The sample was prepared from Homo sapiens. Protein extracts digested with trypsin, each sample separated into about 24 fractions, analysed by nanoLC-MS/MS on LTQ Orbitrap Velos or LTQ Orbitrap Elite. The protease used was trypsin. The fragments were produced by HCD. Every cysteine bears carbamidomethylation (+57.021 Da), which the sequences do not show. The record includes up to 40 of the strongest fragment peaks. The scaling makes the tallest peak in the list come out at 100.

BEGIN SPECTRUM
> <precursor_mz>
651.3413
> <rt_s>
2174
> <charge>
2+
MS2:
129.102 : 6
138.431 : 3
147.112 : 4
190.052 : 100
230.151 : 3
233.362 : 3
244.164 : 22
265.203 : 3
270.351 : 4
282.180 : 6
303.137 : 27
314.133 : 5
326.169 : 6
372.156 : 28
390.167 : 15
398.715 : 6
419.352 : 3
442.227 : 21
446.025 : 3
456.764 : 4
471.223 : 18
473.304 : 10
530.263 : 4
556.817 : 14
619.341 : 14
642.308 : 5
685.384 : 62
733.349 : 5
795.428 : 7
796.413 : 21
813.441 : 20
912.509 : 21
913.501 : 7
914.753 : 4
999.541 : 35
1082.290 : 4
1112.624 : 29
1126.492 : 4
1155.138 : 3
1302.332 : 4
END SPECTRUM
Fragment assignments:
- y1, 147.112
- y2, 244.164
- y4, 473.304
- y6, 685.384
- y7, 813.441
- y8, 912.509
- y9, 999.541
- y10, 1112.624
- y10++, 556.817
- b1, 190.052
- b2, 303.137
- b3, 390.167
- y1-H2O, 129.102
- y7-H2O, 795.428
- y7-NH3, 796.413
- y7-NH3++, 398.715
- b3-CH4SO, 326.169
- b3-H2O, 372.156
- b4-H2O, 471.223
- precursor-CH4SO++, 619.341
- TK internal, 230.151
- PDT internal, 314.133
- PDTK internal, 442.227
Proposed peptide: (+42.01)-M(+15.99)LSVQPDTKPK
Estimated probability: 0.99
Modifications: acetylation on the N-terminus and oxidation on M1 | Chemical formula: C56H96N14O19S | Theoretical neutral mass: 1300.6697 Da | Mass error: -1.3 ppm | Share of listed intensity explained: 88% | Bonds covered: 8 of 10 | Measured neutral mass: 1300.668 Da | Residues whose order the peaks leave open: P6-D7, T8-K9